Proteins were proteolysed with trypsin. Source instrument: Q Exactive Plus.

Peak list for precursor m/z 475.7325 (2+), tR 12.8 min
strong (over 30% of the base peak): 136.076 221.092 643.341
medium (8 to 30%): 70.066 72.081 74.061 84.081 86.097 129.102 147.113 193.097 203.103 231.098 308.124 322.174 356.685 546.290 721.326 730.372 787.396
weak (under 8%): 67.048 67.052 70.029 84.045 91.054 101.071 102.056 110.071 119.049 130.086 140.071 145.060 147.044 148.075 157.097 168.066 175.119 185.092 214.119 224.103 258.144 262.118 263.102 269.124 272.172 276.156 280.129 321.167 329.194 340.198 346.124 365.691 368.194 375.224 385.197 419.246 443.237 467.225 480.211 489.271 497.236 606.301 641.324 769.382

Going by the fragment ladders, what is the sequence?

At charge 2+, a precursor m/z of 475.7325 gives a neutral mass of 949.450 Da.

Beginning at water plus a proton (19.018), read the y ions from the C-terminus:
y1 147.113: +128.095 = K
y2 276.156: +129.043 = E
y3 375.224: +99.068 = V
y4 489.271: +114.047 = N
y5 546.290: +57.019 = G
y6 643.341: +97.051 = P
y7 730.372: +87.031 = S
y8 787.396: +57.024 = G
Difference between MH+ and the last y ion: 163.06 = Y

Stepping through the b ions from the N-terminus, beginning from a proton (1.007):
b2 221.092: +220.085 = maybe G + Y; order not shown
b3 308.124: +87.032 = S

Spectrum assigned to YGSPGNVEK (calc. 949.451 Da).

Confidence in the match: almost certain, 99%
Fragment ions: immonium Y = 136.076, y6 = 643.341, b2 = 221.092, y6++ = 322.174, y7-H2O++ = 356.685, y8 = 787.396, y1-H2O = 129.102, immonium P = 70.066, y7 = 730.372, b3 = 308.124, y5 = 546.290, a2 = 193.097, y1 = 147.113, immonium K-NH3 = 84.081, immonium V = 72.081, y7++ = 365.691, y1-NH3 = 130.086, internal-PGN = 269.124, internal-PGNV = 368.194, y8-H2O++ = 385.197, immonium E-H2O = 84.045, internal-SP = 185.092, y2 = 276.156, y4 = 489.271, immonium E = 102.056, internal-GS = 145.060, internal-PGNVE = 497.236, y8-H2O = 769.382, internal-SP-CO = 157.097, y2-H2O = 258.144, a3 = 280.129, y3 = 375.224, internal-NV = 214.119
Another precursor seems to contribute: TEDYNGPR, charge 2, m/z 476.21; its peaks: y1 = 175.119, b2 = 231.098, y2 = 272.172, y3 = 329.194, b3 = 346.124, y4 = 443.237, y5 = 606.301, y6 = 721.326